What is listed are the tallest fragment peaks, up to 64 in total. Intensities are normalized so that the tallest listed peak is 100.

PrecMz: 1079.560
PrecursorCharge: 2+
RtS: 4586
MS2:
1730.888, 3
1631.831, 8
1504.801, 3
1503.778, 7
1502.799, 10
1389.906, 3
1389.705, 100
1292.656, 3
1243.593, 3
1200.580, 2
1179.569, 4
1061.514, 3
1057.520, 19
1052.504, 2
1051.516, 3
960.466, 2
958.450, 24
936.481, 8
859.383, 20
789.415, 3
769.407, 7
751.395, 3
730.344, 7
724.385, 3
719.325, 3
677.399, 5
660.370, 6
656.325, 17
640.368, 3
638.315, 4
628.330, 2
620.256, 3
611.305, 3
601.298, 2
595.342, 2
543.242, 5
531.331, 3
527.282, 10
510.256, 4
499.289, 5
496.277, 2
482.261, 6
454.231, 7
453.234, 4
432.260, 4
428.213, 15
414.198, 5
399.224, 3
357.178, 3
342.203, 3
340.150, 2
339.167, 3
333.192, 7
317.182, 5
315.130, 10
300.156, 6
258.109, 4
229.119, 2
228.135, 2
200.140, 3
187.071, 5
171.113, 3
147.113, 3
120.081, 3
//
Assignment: LGEQVELPLQDFEEVVWK [0.99]
Mods: none
Formula: C100H152N22O31
Theoretical neutral mass: 2157.0994 Da
Observed mass: 2157.105 Da
Order not shown by the fragments: L1-G2
What each peak is: 1389.705 y11+; 656.325 b6+; 428.213 b4+; 315.130 internal GEQ; 1502.799 y12+; 527.282 b5+; 1631.831 y13+; 936.481 y7+; 730.344 internal PLQDFE; 769.407 b7+; 454.231 internal PLQD; 333.192 y2+; 300.156 b3+; 660.370 y5+; 414.198 internal GEQV; 499.289 a5+; 187.071 internal GE; 638.315 b6-H2O+; 510.256 b5-NH3+; 258.109 internal EQ; 1179.569 y9+; 432.260 y3+; 1292.656 y10+; 339.167 internal EQV-H2O; 357.178 internal EQV; 531.331 y4+; 1730.888 y14+; 342.203 internal VEL; 751.395 b7-H2O+; 1051.516 y8+; 789.415 y6+; 200.140 internal QV-CO; 147.113 y1+; 120.081 immonium F; 171.113 b2+; 628.330 a6+; 229.119 internal VE; 228.135 internal QV; 601.298 internal PLQDF

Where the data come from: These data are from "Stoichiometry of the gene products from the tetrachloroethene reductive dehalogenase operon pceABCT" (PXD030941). Digestion was done with trypsin. Instrument for these spectra: Orbitrap Exploris 480.